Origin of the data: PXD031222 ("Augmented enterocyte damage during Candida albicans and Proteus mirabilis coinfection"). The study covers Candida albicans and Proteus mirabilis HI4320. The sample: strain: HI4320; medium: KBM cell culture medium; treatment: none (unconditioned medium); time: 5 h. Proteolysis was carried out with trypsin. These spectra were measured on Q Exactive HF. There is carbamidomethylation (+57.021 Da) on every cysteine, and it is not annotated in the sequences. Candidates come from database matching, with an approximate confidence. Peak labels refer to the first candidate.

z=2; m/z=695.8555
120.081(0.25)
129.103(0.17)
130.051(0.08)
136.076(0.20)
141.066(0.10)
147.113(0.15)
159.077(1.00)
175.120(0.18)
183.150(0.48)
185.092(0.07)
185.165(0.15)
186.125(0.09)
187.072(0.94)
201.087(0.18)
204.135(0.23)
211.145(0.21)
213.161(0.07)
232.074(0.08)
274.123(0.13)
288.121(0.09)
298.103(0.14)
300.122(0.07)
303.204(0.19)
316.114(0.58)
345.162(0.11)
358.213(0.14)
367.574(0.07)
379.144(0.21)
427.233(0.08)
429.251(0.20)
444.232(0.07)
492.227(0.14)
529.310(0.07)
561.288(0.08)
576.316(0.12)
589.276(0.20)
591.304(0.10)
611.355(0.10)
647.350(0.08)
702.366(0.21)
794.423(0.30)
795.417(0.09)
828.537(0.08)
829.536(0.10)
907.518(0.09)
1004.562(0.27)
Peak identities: 147.113 y1, 204.135 y2, 303.204 y3, 576.316 y5, 647.350 y6, 794.423 y7, 907.518 y8, 1004.562 y9, 187.072 b2, 316.114 b3, 129.103 y1-18, 186.125 y2-18, 298.103 b3-18, 159.077 a2, 288.121 a3, 183.150 internal PI-28, 185.165 internal LV-28, 201.087 internal AE, 211.145 internal PI, 213.161 internal LV, 232.074 internal AC, 274.123 internal CL, 345.162 internal ACL, 358.213 internal PIF, 379.144 internal FAC, 429.251 internal APIF, 444.232 internal ACLV, 492.227 internal IFAC, 702.366 internal PIFACL, 120.081 F immonium
Candidate sequences:
- DAEAPIFACLVGK (high)
PTMs: only the fixed ones
Chemical formula: C62H99N15O19S
Monoisotopic mass: 1389.6962 Da
Explained intensity: 81%
Bonds covered: 10 of 12
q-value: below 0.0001
From protein: Peptidase B (pepB, B4EZU1)
Protein's organism: Proteus mirabilis
Observed mass: 1389.696 Da